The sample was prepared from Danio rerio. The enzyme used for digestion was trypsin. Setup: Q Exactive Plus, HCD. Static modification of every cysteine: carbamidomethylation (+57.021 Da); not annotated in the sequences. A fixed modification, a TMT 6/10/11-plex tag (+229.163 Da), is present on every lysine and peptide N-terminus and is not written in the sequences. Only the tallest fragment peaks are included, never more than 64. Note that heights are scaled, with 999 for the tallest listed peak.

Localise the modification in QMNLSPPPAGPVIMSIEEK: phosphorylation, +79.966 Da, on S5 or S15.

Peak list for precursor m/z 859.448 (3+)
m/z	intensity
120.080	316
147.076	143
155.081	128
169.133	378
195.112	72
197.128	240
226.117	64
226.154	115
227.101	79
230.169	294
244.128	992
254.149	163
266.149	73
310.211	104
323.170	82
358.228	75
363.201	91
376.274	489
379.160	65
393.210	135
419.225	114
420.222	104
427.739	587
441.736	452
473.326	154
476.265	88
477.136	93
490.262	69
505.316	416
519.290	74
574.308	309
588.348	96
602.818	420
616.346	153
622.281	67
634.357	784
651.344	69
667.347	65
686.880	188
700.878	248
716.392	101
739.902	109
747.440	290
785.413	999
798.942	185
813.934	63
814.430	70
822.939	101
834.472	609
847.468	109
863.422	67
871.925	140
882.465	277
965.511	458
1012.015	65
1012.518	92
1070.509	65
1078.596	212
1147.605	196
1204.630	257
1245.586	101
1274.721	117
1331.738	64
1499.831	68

A fit to y(5) at 834.472, y(6) at 965.511 and y(7) at 1078.596 is obtained with S5 and not with S15. Localized to S5: QMNLS[Phospho]PPPAGPVIMSIEEK.

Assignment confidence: 99%
Assignments: internal GP at 155.081; internal PV-CO at 169.133; internal PP at 195.112; internal PV at 197.128; internal PAG at 226.117; tag ion at 230.169; internal GPV at 254.149; internal PPA at 266.149; internal PVI at 310.211; internal PPAG at 323.170; b(1) at 358.228; internal PPPA at 363.201; y(1) at 376.274; internal PPPAG at 420.222; y(2) at 505.316; internal PPAGPV at 519.290; y(3)-H2O at 616.346; y(3) at 634.357; b(4) at 716.392; y(4) at 747.440; b(5)-H3PO4 at 785.413; y(13) 2+ at 798.942; y(5) at 834.472; y(14) 2+ at 847.468; b(6)-H3PO4 at 882.465; y(6) at 965.511; y(7) at 1078.596; b(9)-H3PO4 at 1147.605; b(10)-H3PO4 at 1204.630; b(9) at 1245.586; y(9) at 1274.721; y(10) at 1331.738; y(12) at 1499.831